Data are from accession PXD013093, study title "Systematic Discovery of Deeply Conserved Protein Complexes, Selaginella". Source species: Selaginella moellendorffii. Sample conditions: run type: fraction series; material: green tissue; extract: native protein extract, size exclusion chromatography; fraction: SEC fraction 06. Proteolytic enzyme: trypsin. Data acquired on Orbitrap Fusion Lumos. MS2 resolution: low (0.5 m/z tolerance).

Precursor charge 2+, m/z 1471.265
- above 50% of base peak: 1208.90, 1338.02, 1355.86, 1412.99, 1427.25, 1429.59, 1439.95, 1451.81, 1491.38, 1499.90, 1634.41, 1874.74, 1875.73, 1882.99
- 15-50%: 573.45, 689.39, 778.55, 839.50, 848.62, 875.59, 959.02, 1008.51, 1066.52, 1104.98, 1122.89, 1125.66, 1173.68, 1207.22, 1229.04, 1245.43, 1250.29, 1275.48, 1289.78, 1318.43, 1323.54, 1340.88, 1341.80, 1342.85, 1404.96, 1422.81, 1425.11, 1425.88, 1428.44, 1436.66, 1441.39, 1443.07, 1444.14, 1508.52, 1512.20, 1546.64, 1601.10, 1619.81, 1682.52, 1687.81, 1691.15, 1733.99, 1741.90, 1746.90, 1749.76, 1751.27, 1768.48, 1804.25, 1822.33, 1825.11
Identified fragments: y7 = 778.55; y9 = 1008.51; y11 = 1208.90; y12 = 1355.86; y13 = 1412.99; y14 = 1499.90; y15 = 1601.10; b11 = 1229.04; b12 = 1341.80; b13 = 1443.07; b16 = 1733.99; y8-H2O = 875.59; y16-H2O(2+) = 848.62; y26-H2O(2+) = 1404.96; b13-H2O = 1425.11; b14-H2O = 1512.20; b12 M+1 = 1342.85; b13 M+1 = 1444.14
Hits:
1. DLVLLLFETALLTSGFSLDDPNTFGSR, 0.90
Molecular formula: C134H209N31O43 | Intensity explained: 29% | Backbone bonds with an ion: 8 of 26 | Precursor neutral mass: 2940.515 Da | Stretches of unproven order: D1-L11, S17-L18, P21-R27